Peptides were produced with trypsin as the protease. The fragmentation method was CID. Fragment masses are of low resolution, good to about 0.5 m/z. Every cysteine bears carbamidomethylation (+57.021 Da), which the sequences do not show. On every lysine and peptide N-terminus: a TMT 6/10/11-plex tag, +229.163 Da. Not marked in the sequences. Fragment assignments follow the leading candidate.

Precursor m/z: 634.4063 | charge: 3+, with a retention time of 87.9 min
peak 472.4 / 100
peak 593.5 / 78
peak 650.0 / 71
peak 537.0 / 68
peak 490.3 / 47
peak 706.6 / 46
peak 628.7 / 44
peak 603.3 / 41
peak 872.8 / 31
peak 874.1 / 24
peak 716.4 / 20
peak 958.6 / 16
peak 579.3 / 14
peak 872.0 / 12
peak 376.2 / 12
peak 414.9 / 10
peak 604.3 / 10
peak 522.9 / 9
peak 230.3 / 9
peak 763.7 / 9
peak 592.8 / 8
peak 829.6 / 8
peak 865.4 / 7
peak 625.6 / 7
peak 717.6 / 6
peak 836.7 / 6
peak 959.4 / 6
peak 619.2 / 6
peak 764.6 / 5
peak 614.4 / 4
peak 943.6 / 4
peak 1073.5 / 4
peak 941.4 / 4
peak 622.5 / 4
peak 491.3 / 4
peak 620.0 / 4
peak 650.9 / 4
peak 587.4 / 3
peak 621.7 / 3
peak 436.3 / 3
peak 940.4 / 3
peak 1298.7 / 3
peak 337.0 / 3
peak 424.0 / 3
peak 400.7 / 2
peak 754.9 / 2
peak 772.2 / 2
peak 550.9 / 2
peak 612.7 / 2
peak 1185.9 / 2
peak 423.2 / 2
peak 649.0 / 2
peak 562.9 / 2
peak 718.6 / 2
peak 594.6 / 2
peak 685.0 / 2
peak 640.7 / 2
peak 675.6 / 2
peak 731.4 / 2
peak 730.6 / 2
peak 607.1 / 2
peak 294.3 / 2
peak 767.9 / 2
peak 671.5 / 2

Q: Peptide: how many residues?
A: It has 10 residues.

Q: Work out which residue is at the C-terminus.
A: Lysine (K)

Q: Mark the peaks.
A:
  376.2 y1 +K
  490.3 y2 +N
  603.3 y3 +L
  716.4 y4 +L
  829.6 y5 +L
  958.6 y6 +E
  1073.5 y7 +D
  587.4 b1 +K
  414.9 b3++ +LQ
  943.6 b4 +D
  472.4 b4++
  537.0 b5++ +E
  593.5 b6++ +L
  1298.7 b7 +L
  650.0 b7++
  706.6 b8++ +L
  763.7 b9++ +N
  649.0 y9-H2O++
  628.7 p-H2O+++
  491.3 y2 iso1
  604.3 y3 iso1
  959.4 y6 iso1

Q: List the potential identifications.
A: KLQDELLLNK
How sure: high

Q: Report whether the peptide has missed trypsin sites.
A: 1 missed, following K1.